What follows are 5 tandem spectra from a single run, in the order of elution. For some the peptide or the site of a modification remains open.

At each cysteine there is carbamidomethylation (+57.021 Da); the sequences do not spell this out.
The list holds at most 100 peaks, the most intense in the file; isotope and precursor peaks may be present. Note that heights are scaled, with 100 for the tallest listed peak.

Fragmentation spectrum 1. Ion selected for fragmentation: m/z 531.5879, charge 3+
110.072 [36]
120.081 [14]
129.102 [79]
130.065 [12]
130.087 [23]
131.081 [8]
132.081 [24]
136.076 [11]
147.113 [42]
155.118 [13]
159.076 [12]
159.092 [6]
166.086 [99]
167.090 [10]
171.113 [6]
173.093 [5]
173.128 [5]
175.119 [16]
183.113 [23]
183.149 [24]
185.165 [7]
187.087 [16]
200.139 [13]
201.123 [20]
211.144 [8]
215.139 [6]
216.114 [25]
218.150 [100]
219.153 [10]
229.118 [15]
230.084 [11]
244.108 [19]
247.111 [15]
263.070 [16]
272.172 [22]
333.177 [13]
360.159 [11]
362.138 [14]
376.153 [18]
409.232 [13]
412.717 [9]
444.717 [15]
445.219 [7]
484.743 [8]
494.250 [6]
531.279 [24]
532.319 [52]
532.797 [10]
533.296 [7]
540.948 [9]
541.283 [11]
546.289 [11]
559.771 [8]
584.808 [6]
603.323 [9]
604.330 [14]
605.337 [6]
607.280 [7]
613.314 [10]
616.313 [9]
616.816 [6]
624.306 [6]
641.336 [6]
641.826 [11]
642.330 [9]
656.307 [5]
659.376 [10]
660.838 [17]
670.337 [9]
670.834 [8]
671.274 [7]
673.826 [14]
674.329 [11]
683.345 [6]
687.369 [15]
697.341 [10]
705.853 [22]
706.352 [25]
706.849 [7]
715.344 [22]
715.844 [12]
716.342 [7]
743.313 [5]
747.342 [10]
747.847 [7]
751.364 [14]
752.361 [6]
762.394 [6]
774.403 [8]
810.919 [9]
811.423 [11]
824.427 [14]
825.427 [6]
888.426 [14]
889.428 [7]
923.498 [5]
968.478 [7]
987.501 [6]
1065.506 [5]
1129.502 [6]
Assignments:
- 147.113: y1
- 218.150: y2
- 333.177: y3
- 604.330: y6
- 751.364: y7
- 888.426: y8
- 444.717: y8++
- 987.501: y9
- 494.250: y9++
- 559.771: y10++
- 616.313: y11++
- 673.826: y12++
- 747.342: y13++
- 247.111: b2
- 362.138: b3
- 129.102: y1-H2O
- 130.087: y1-NH3
- 200.139: y2-H2O
- 201.123: y2-NH3
- 687.369: y7-CH4SO
- 824.427: y8-CH4SO
- 412.717: y8-CH4SO++
- 923.498: y9-CH4SO
- 641.826: y12-CH4SO++
- 715.344: y13-CH4SO++
- 183.113: b2-CH4SO
- 641.336: b6-CH4SO
- 360.159: internal-DLM
- 376.153: internal-M(ox)DL
- 110.072: imm(H)
- 219.153: y2 isotope
- 445.219: y8++ isotope
- 605.337: y6 isotope
- 616.816: y11++ isotope
- 642.330: y12-CH4SO++ isotope
- 674.329: y12++ isotope
- 715.844: y13-CH4SO++ isotope
- 716.342: y13-CH4SO++ 2nd isotope
- 747.847: y13++ isotope
- 752.361: y7 isotope
- 825.427: y8-CH4SO isotope
- 889.428: y8 isotope
Hits:
  VM(ox)DLMVHM(ox)ATVDAK: very strong, 99%
Formula: C66H113N17O22S3 | Theoretical neutral mass: 1591.7408 Da | Explained intensity: 47% | Neutral mass: 1591.742 Da

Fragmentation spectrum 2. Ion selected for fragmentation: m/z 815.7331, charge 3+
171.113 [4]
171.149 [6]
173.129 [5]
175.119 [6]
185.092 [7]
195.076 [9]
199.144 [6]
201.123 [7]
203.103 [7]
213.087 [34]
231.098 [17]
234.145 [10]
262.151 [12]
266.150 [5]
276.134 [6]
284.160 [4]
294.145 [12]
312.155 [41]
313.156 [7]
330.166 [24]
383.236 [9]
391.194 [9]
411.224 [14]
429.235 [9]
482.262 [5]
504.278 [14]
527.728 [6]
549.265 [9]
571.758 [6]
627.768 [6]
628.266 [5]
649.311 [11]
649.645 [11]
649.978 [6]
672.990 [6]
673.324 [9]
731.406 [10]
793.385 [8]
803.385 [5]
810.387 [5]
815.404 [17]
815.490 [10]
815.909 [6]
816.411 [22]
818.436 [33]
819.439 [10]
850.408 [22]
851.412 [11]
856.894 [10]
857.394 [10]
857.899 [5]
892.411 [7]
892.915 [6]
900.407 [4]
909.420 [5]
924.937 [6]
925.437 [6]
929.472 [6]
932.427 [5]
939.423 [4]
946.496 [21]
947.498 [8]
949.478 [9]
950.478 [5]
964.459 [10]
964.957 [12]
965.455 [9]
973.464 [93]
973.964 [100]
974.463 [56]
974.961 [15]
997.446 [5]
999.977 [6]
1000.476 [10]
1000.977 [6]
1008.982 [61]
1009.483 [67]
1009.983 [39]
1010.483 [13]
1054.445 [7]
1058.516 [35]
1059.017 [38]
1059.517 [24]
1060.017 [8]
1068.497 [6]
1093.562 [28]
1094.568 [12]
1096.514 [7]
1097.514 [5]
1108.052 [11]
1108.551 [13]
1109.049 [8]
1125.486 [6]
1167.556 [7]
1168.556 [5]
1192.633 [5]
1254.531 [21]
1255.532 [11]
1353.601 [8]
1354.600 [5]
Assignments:
- 234.145: y2
- 549.265: y4
- 793.385: y6
- 850.408: y7
- 949.478: y8
- 924.937: y15++
- 973.464: y16++
- 1008.982: y17++
- 1058.516: y18++
- 1108.052: y19++
- 231.098: b2
- 330.166: b3
- 429.235: b4
- 964.459: y16-H2O++
- 999.977: y17-H2O++
- 1000.476: y17-NH3++
- 213.087: b2-H2O
- 312.155: b3-H2O
- 411.224: b4-H2O
- 482.262: b5-H2O
- 203.103: a2
- 171.113: internal-VA
- 171.149: internal-VV-CO
- 173.129: internal-TV-CO
- 199.144: internal-VV
- 201.123: internal-TV
- 313.156: b3-H2O isotope
- 851.412: y7 isotope
- 925.437: y15++ isotope
- 950.478: y8 isotope
- 964.957: y16-H2O++ isotope
- 965.455: y16-H2O++ 2nd isotope
- 973.964: y16++ isotope
- 974.463: y16++ 2nd isotope
- 974.961: y16++ 3rd isotope
- 1000.977: y17-NH3++ isotope
- 1009.483: y17++ isotope
- 1009.983: y17++ 2nd isotope
- 1010.483: y17++ 3rd isotope
- 1059.017: y18++ isotope
- 1059.517: y18++ 2nd isotope
- 1060.017: y18++ 3rd isotope
- 1108.551: y19++ isotope
- 1109.049: y19++ 2nd isotope
Hits:
  ETVVAPTNEDRFHVGPFWESK: very strong, 99%
Formula: C111H161N29O34 | Theoretical neutral mass: 2444.1761 Da | Explained intensity: 64% | Neutral mass: 2444.177 Da

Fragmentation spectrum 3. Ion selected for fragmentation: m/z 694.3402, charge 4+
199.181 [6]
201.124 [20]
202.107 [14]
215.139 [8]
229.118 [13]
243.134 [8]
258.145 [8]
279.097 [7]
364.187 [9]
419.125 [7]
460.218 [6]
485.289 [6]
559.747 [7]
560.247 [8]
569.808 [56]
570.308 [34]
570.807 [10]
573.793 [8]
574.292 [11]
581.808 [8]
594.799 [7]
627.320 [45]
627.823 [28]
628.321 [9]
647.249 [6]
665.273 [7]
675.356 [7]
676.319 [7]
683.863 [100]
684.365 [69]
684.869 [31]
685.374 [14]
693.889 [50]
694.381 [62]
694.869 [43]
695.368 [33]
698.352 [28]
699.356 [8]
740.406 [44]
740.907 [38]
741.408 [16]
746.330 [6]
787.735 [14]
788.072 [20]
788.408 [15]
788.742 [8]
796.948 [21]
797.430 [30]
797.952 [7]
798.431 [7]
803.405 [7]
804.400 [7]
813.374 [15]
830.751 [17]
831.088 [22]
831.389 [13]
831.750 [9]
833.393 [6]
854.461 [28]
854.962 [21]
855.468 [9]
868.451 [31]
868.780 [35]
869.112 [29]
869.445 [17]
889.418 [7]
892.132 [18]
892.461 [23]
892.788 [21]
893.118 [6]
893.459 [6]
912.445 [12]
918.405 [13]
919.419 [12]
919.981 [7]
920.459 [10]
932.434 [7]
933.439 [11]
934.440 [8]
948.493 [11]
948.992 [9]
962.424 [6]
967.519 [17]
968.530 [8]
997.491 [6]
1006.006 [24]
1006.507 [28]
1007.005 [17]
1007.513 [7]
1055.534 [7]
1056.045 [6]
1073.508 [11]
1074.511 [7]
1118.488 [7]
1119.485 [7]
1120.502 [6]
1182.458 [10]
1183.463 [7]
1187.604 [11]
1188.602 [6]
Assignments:
- 698.352: y6
- 797.430: y7
- 569.808: y10++
- 627.320: y11++
- 683.863: y12++
- 740.406: y13++
- 796.948: y14++
- 854.461: y15++
- 919.981: y16++
- 948.493: y17++
- 1006.006: y18++
- 1055.534: y19++
- 279.097: b2
- 665.273: b6
- 1182.458: b11
- 675.356: y12-NH3++
- 997.491: y18-NH3++
- 746.330: b7-H2O
- 201.124: internal-TV
- 229.118: internal-VE
- 258.145: internal-GTV
- 419.125: internal-DGMD
- 570.308: y10++ isotope
- 570.807: y10++ 2nd isotope
- 627.823: y11++ isotope
- 628.321: y11++ 2nd isotope
- 684.365: y12++ isotope
- 684.869: y12++ 2nd isotope
- 685.374: y12++ 3rd isotope
- 699.356: y6 isotope
- 740.907: y13++ isotope
- 741.408: y13++ 2nd isotope
- 798.431: y7 isotope
- 854.962: y15++ isotope
- 855.468: y15++ 2nd isotope
- 948.992: y17++ isotope
- 1006.507: y18++ isotope
- 1007.005: y18++ 2nd isotope
- 1007.513: y18++ 3rd isotope
- 1056.045: y19++ isotope
- 1183.463: b11 isotope
Hits:
  YDGTVEVDGMDLILDGQRVPTSHTR: very strong, 99%
Formula: C117H188N34O42S | Theoretical neutral mass: 2773.3341 Da | Explained intensity: 51% | Neutral mass: 2773.332 Da

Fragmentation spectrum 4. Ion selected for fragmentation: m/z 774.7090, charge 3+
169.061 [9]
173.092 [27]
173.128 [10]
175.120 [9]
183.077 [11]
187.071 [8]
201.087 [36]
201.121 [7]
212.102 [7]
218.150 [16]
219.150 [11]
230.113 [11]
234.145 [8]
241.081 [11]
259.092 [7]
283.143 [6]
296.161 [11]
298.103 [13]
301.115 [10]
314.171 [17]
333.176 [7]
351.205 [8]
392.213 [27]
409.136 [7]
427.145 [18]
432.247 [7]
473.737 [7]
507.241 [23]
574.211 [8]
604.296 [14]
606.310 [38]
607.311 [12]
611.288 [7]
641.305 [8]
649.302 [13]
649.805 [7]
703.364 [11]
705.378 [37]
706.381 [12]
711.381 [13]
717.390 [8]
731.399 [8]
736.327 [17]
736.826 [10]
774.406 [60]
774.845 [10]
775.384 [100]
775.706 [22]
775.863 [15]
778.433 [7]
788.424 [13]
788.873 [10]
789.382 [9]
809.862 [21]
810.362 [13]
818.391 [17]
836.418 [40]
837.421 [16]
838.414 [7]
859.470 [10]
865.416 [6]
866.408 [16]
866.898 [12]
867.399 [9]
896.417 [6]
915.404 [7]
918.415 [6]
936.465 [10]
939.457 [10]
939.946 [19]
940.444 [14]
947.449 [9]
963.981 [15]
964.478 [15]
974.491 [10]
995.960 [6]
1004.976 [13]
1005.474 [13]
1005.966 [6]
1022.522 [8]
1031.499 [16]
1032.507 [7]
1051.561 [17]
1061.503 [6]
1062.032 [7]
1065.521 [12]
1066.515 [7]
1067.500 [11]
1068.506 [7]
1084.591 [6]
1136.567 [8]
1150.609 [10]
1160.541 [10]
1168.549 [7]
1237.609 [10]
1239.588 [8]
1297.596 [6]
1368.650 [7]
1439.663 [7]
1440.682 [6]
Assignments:
- 234.145: y2
- 392.213: y4
- 507.241: y5
- 606.310: y6
- 705.378: y7
- 836.418: y8
- 1065.521: y10
- 1136.567: y11
- 1237.609: y12
- 1368.650: y13
- 788.873: y15++
- 838.414: y16++
- 939.457: y18++
- 1004.976: y19++
- 201.087: b2
- 314.171: b3
- 947.449: y9-NH3
- 473.737: y9-H2O++
- 183.077: b2-H2O
- 296.161: b3-H2O
- 865.416: b8-H2O
- 936.465: b9-H2O
- 1067.500: b10-H2O
- 1168.549: b11-H2O
- 1239.588: b12-H2O
- 173.092: a2
- 173.128: internal-TV-CO
- 201.121: internal-TV
- 212.102: internal-TQ-H2O
- 230.113: internal-TQ
- 607.311: y6 isotope
- 706.381: y7 isotope
- 837.421: y8 isotope
- 1005.474: y19++ isotope
- 1068.506: b10-H2O isotope
Hits:
  EALMTTVHAMTATQMVVDGTSK: very strong, 99%
Formula: C96H164N26O34S3 | Theoretical neutral mass: 2321.1065 Da | Explained intensity: 38% | Neutral mass: 2321.105 Da

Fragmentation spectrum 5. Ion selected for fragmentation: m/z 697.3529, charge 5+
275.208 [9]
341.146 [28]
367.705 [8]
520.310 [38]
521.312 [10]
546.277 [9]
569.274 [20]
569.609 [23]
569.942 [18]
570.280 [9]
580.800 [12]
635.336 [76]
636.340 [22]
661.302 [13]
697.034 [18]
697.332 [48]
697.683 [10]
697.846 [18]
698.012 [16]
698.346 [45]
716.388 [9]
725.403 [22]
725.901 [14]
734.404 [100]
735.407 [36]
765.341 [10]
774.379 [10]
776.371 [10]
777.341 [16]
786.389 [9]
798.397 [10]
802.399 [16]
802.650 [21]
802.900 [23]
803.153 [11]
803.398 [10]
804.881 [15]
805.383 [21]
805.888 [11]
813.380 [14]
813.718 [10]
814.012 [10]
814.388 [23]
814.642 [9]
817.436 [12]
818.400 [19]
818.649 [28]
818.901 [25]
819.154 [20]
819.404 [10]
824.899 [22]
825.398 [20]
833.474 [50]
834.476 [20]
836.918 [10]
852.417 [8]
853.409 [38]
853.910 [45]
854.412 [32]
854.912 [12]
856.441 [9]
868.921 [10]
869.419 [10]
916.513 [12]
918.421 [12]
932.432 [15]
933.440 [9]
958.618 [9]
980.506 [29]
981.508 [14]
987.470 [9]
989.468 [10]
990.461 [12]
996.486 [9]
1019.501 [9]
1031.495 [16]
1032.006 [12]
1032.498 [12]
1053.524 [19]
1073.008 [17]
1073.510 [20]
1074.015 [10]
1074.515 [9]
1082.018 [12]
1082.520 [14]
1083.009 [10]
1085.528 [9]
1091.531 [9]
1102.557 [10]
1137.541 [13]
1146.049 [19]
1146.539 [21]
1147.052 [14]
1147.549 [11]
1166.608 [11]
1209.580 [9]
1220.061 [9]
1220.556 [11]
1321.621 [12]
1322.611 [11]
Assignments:
- 275.208: y2
- 520.310: y5
- 635.336: y6
- 734.404: y7
- 367.705: y7++
- 833.474: y8
- 980.506: y9
- 868.921: y16++
- 1019.501: y19++
- 716.388: y7-H2O
- 916.513: y9-CH4SO
- 1091.531: y10-NH3
- 546.277: y10-NH3++
- 836.918: y16-CH4SO++
- 521.312: y5 isotope
- 636.340: y6 isotope
- 735.407: y7 isotope
- 834.476: y8 isotope
- 869.419: y16++ isotope
- 981.508: y9 isotope
Hits:
  VINDNFGIKEALMTTVHAM(ox)TATQM(ox)VVDGTSKK: moderate, 80%
  VINDNFGIKEALM(ox)TTVHAMTATQM(ox)VVDGTSKK: very weak, 5%
These differ only in where the modification sits.
Neutral mass: 3481.728 Da

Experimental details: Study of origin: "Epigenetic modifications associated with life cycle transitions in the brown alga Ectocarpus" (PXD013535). The sample material stems from Ectocarpus siliculosus. Recorded for this sample: strain: Ec32; material: histones from isolated nuclei; extract: acid-extracted histones, SDS-PAGE gel band, protease digest. Cleaved with trypsin. Spectra from Q Exactive HF-X, fragmentation method HCD.